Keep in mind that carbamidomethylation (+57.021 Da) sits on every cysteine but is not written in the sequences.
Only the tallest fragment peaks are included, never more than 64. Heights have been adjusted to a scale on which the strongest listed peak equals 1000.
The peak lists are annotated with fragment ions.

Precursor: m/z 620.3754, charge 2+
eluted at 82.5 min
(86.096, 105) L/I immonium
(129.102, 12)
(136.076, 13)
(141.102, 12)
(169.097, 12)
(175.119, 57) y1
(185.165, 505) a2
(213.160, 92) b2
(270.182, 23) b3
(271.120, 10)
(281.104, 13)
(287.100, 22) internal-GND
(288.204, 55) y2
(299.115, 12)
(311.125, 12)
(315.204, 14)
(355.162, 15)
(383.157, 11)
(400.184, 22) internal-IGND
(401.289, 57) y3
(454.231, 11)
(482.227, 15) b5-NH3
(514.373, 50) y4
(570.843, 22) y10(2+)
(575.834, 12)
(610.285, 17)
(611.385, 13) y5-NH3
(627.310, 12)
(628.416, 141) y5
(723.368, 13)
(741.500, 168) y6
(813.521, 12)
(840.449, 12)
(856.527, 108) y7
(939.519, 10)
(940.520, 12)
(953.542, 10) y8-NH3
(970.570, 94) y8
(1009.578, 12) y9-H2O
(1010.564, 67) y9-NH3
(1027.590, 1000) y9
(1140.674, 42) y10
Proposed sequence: VIGNDLNLILR
Assignment confidence: near certain
Other contenders: -
Mods: none; Molecular formula: C55H98N16O16; Theoretical neutral mass: 1238.7347 Da; Precursor error: +1.3 ppm; Explained intensity: 92%; Bond coverage: 10 of 10; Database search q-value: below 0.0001; Protein match: ABC transporter B member 26 (KIW84_023056, A0A9D4YHW5); Order not fixed by the main ion series: none

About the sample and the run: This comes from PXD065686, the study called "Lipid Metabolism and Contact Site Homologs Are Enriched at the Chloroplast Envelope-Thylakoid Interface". This one is from Lathyrus oleraceus. Conditions of this sample: material: chloroplast membrane fraction; extract: sucrose gradient membrane fraction, in-gel tryptic digest. Digestion enzyme: trypsin. Which instrument? Orbitrap Eclipse.